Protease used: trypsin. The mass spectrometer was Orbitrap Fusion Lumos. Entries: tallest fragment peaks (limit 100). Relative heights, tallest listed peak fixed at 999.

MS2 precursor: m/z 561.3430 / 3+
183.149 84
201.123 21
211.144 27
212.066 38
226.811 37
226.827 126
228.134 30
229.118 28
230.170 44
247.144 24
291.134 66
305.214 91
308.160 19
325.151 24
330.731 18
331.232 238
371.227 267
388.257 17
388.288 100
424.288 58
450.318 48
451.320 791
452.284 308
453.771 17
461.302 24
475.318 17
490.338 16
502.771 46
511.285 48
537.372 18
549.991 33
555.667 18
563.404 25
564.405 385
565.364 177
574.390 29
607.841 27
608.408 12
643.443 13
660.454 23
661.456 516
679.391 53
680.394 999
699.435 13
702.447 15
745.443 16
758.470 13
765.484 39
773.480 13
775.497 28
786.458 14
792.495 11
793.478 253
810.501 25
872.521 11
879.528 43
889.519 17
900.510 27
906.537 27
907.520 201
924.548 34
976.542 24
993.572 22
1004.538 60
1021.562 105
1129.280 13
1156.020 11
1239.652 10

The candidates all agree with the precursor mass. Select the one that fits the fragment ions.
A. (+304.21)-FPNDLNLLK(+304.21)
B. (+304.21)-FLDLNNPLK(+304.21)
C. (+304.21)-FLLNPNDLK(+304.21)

Option B: (+304.21)-FLDLNNPLK(+304.21).

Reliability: 99%
Assignments:
451.32  y1 +K(+304.21)
564.41  y2 +L
661.46  y3 +P
331.23  y3 2+
775.50  y4 +N
388.26  y4 2+
452.28  b1 +(+304.21)-F
565.36  b2 +L
680.39  b3 +D
793.48  b4 +L
907.52  b5 +N
1021.56  b6 +N
643.44  y3-H2O
758.47  y4-NH3
872.52  y5-NH3
1004.54  b6-NH3
424.29  a1
537.37  a2
765.48  a4
879.53  a5
993.57  a6
555.67  precursor-NH3 3+
183.15  internal PL-CO
201.12  internal LD-CO
211.14  internal PL
228.13  internal LN
229.12  internal LD
305.21  whole tag